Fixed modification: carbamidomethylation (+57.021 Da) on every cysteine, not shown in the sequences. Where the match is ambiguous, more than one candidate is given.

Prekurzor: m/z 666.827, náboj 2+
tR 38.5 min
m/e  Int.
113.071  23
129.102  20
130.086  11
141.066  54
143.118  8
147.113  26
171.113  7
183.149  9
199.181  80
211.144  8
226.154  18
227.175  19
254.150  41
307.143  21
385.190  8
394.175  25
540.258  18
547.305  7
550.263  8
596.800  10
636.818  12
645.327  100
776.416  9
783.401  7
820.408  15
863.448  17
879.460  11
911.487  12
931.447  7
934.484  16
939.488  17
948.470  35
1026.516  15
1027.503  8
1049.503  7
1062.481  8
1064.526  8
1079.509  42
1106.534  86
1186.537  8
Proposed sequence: [+43.0058]-PLMQNRGVSCK 0.90
Molecular formula: C53H93N19O17S2 | Calculated monoisotopic mass: 1331.6438 Da | Explained intensity: 51% | Cleavages seen: 8 of 10 | Protein match: Zinc finger MYM-type protein 3 (ZMYM3, Q14202) | Residues: 837-847
Explained peaks:
a1: 113.071
y1-H2O: 129.102
y1-NH3: 130.086
b1: 141.066
y1: 147.113
a2: 226.154
b2: 254.150
y2: 307.143
b3: 385.190
y3: 394.175
y9^2: 540.258
y5: 550.263
y10^2: 596.800
y7: 820.408
a8: 911.487
y8-NH3: 931.447
b8: 939.488
y8: 948.470
b9: 1026.516
y9-NH3: 1062.481
y9: 1079.509
b10: 1186.537

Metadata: The sample was obtained from Homo sapiens. Experimental condition: strain: U2OS; treatment: untreated; time: 0 h; extract: His10-SUMO-2 conjugate purification (denaturing). Enzyme used for proteolysis: trypsin. Note that fragmentation was by HCD.